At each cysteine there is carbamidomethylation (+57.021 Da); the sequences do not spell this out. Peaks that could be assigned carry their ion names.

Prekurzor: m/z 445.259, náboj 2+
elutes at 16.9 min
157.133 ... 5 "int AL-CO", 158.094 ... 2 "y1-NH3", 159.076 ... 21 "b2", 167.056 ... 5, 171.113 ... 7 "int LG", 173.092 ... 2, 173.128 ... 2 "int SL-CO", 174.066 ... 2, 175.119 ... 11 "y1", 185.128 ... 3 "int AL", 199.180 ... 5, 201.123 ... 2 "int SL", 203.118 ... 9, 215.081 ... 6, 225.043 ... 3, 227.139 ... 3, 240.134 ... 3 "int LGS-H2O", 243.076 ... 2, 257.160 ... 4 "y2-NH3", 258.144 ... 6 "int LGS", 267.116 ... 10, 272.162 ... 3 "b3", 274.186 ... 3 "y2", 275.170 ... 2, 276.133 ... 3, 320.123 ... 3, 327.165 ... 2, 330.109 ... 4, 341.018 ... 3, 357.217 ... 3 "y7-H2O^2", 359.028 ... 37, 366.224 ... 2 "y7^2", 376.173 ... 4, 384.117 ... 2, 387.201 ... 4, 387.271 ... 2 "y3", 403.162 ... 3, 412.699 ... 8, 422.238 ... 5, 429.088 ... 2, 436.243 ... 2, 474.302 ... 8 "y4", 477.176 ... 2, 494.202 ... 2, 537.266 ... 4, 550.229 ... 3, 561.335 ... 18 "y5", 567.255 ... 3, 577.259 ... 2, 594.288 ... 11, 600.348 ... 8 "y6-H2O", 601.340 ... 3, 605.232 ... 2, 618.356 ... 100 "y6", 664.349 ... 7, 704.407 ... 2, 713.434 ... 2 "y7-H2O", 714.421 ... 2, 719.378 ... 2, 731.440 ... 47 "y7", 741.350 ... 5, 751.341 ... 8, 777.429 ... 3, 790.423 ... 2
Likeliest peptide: SALGSSLVR (firm)
Chemical formula: C37H68N12O13
Share of listed intensity explained: 58%
Cleavages seen: 7 of 8
Residues whose order the peaks leave open: S1-A2

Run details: Sample species: Nicotiana benthamiana. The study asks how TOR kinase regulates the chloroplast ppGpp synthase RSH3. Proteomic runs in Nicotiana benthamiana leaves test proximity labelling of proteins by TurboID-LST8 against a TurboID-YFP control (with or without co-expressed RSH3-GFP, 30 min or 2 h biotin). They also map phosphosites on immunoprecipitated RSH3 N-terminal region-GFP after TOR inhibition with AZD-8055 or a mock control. Conditions of this sample: material: leaf; treatment: biotin labelling; extract: streptavidin enrichment of biotinylated proteins. Enzyme: trypsin. Instrument: Q Exactive (fragmentation by HCD).